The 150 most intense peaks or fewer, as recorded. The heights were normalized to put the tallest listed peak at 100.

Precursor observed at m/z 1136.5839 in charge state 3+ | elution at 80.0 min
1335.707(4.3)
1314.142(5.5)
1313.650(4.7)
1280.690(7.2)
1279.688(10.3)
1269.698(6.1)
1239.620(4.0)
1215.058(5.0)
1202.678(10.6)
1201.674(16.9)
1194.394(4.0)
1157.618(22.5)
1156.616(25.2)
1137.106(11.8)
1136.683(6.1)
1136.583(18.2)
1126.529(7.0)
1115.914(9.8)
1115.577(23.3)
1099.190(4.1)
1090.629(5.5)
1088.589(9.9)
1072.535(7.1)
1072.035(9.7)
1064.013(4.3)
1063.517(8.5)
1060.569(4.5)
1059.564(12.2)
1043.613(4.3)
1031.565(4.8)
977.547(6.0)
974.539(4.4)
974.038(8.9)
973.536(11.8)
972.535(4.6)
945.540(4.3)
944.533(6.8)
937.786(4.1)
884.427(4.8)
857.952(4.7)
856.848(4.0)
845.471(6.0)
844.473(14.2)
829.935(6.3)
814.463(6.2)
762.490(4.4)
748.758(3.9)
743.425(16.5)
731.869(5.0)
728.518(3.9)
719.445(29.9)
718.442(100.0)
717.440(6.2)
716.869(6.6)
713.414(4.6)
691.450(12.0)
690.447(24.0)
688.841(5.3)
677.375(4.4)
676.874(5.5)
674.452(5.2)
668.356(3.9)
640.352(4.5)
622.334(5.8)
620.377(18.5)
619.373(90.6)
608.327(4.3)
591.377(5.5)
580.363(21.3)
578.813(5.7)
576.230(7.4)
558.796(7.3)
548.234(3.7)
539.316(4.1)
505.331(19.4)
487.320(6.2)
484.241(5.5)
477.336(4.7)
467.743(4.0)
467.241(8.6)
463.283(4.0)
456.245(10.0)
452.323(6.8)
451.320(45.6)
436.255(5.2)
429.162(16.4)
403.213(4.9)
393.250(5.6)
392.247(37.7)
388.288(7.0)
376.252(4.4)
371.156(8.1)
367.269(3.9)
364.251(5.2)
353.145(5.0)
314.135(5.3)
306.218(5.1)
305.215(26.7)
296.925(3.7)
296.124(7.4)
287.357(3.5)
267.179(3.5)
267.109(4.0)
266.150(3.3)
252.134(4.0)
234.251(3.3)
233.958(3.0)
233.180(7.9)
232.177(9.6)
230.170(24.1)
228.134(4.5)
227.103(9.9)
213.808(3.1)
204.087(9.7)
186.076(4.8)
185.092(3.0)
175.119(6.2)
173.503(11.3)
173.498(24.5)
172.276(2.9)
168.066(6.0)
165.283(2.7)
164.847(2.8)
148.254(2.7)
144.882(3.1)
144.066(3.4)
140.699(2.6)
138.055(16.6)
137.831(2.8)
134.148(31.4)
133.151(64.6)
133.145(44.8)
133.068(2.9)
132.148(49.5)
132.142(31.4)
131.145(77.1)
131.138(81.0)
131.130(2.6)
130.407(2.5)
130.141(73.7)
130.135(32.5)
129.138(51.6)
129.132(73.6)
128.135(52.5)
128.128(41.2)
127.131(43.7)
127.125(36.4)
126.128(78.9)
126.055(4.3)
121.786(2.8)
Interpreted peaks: 451.320: y1 +K[+304.2071]; 580.363: y2 +E; 743.425: y3 +Y; 844.473: y4 +T; 972.535: y5 +Q; 1059.564: y6 +S; 1156.616: y7 +P; 578.813: y7++; 1269.698: y8 +L; 392.247: b1 +[+304.2071]-S; 505.331: b2 +I; 619.373: b3 +N; 718.442: b4 +V; 944.533: b6 +PE; 1031.565: b7 +S; 1088.589: b8 +G; 1201.674: b9 +L; 487.320: b2-H2O; 364.251: a1; 477.336: a2; 591.377: a3; 690.447: a4; 1136.583: parent+++; 185.092: int PS; 227.103: int PE; 228.134: int IN; 296.124: int PES-H2O; 314.135: int PES; 371.156: int PESG; 429.162: int PSED; 484.241: int PESGL; 576.230: int PSEDF; 305.215: tag ion; 126.128: reporter ion; 127.125: reporter ion; 127.131: reporter ion; 128.128: reporter ion; 128.135: reporter ion; 129.132: reporter ion; 129.138: reporter ion; 130.135: reporter ion; 130.141: reporter ion; 131.138: reporter ion; 131.145: reporter ion; 132.142: reporter ion; 132.148: reporter ion; 133.145: reporter ion; 133.151: reporter ion; 134.148: reporter ion; 306.218: tag ion isotope; 393.250: b1 isotope; 452.323: y1 isotope; 620.377: b3 isotope; 691.450: a4 isotope; 719.445: b4 isotope; 845.471: y4 isotope; 945.540: b6 isotope; 1060.569: y6 isotope; 1157.618: y7 isotope; 1202.678: b9 isotope
Candidate: [+304.2071]-SINVPESGLPSEDFTNM[+15.9949]LPSQTYEK[+304.2071], 90%
Modifications: a TMTpro tag on the N-terminus, oxidation on M17 and a TMTpro tag on K25; Error: +5.8 ppm; Explained intensity: 74%; Bond coverage: 16 of 24; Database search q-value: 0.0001; Neutral mass: 3406.730 Da; Stretches of unproven order: P5-E6, P10-M17

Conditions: The sample derives from Rattus norvegicus. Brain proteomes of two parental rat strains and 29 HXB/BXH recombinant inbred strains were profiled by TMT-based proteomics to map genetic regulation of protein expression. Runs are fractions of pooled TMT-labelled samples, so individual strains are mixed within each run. Recorded for this sample: material: whole brain. Enzymatic digestion was performed using trypsin. Instrument: Orbitrap Fusion, HCD.